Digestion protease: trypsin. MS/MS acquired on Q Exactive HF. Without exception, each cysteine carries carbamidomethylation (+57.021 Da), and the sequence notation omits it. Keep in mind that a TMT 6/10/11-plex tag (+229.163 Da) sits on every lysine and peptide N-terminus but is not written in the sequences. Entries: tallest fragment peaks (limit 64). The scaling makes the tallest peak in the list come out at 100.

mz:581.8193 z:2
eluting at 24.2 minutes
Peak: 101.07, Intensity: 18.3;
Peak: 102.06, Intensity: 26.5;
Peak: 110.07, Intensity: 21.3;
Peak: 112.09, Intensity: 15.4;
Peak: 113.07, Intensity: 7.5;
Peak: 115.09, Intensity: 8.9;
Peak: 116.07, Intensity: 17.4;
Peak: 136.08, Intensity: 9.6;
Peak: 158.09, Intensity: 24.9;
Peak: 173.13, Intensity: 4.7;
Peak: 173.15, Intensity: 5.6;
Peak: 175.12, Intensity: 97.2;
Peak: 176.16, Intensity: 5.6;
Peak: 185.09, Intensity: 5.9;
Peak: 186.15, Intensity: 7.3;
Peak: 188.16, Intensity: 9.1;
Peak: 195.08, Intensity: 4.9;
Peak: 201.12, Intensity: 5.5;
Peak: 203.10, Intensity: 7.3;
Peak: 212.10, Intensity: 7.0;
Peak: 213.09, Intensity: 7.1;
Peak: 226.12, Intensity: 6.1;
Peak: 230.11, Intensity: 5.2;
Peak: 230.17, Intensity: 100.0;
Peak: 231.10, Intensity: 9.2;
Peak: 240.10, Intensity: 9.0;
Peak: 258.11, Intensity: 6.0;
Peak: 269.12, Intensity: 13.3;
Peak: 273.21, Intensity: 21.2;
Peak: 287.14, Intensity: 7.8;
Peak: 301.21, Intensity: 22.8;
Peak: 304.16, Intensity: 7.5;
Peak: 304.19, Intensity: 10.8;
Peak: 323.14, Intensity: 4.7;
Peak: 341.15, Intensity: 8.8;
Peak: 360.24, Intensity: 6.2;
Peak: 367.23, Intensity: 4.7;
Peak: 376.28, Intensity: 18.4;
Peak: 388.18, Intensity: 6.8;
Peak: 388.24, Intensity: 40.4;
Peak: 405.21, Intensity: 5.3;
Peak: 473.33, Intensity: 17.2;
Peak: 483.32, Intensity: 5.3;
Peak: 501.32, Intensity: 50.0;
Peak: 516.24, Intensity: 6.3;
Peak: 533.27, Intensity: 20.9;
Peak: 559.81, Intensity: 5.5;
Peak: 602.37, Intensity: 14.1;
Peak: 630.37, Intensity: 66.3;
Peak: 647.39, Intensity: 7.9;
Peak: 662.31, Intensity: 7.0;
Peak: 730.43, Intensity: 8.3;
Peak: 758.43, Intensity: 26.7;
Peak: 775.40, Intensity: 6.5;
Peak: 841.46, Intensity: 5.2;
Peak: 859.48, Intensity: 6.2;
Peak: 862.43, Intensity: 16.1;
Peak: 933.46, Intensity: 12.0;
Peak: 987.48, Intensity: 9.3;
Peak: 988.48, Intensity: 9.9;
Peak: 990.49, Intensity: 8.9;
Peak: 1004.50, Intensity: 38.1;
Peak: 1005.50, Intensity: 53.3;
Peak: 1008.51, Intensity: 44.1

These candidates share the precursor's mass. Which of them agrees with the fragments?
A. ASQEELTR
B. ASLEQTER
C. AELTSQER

Answer: B

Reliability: near certain
Explained peaks:
101.07	Q immonium
102.06	E immonium
112.09	R-NH3 immonium
158.09	y1-NH3
173.13	int(SL-CO)
175.12	y1
201.12	int(SL)
203.10	int(TE-CO)
212.10	int(QT-H2O)
213.09	int(TE-H2O)
230.11	int(QT)
230.17	intact tag
231.10	int(TE)
240.10	int(EQ-H2O)
258.11	int(EQ)
273.21	a1
287.14	y2-NH3
301.21	b1
304.16	y2
360.24	a2
388.18	y3-NH3
388.24	b2
405.21	y3
473.33	a3
483.32	b3-H2O
501.32	b3
516.24	y4-NH3
533.27	y4
602.37	a4
630.37	b4
662.31	y5
730.43	a5
758.43	b5
775.40	y6
841.46	b6-H2O
859.48	b6
862.43	y7